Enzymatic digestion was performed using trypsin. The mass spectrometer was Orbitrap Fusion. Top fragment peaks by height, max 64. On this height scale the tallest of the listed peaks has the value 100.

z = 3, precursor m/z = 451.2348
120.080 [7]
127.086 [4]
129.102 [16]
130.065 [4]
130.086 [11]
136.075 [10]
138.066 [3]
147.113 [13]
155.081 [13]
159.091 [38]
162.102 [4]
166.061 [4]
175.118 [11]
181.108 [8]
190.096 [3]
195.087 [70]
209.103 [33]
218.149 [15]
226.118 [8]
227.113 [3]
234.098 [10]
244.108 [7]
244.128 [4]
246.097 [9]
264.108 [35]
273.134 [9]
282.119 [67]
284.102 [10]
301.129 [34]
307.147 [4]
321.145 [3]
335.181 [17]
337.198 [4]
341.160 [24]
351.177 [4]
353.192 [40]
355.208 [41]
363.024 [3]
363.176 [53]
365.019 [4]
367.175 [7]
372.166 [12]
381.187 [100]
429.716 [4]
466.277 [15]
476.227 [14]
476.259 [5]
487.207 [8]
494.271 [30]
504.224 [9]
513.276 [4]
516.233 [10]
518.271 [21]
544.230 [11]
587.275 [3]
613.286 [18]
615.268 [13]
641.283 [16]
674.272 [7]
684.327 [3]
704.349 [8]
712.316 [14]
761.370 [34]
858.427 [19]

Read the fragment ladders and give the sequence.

A neutral mass of 1350.683 Da follows from the precursor at m/z 451.2348 with charge 3+.

y ions, from the C-terminus, starting at water plus a proton (19.018):
y1 147.113: +128.095 = K
y2 218.149: +71.036 = A
y3 355.208: +137.059 = H
y4 518.271: +163.063 = Y
y5 704.349: +186.078 = W
y6 761.370: +57.021 = G
y7 858.427: +97.057 = P
Gap between the last y ion and the whole peptide (MH+): 493.26 = residues left unassigned

From a start of one proton (1.007), the b ions read from the N-terminal end:
b2 195.087: +194.080 = possibly G + H (order not shown)
b3 282.119: +87.032 = S
b4 381.187: +99.068 = V
b5 494.271: +113.084 = L/I

What the steps support is (194.080 Da)SVLPGWYHAK; they leave the rest open. Mass does not tell L from I, so L stands for either.

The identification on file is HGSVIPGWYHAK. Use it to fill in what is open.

The gap of 194.080 is HG, calculated 194.080.
Its calculated mass is 1350.683 Da, and the precursor gives 1350.683.

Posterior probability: 99%
Fragment annotation: [(127.086, "PG-CO internal"), (129.102, "y1-H2O"), (130.086, "y1-NH3"), (136.075, "imm(Y)"), (147.113, "y1"), (155.081, "PG internal"), (159.091, "imm(W)"), (181.108, "HA-CO internal"), (195.087, "b2"), (209.103, "HA internal"), (218.149, "y2"), (226.118, "GSV-H2O internal"), (244.108, "GW internal"), (244.128, "GSV internal"), (264.108, "b3-H2O"), (273.134, "YH-CO internal"), (282.119, "b3"), (301.129, "YH internal"), (337.198, "y3-H2O"), (341.160, "PGW internal"), (353.192, "a4"), (355.208, "y3"), (363.176, "b4-H2O"), (372.166, "YHA internal"), (381.187, "b4"), (429.716, "y7^2"), (466.277, "a5"), (476.259, "b5-H2O"), (487.207, "WYH internal"), (494.271, "b5"), (504.224, "PGWY internal"), (518.271, "y4"), (544.230, "GWYH internal"), (641.283, "PGWYH internal"), (704.349, "y5"), (712.316, "PGWYHA internal"), (761.370, "y6"), (858.427, "y7")]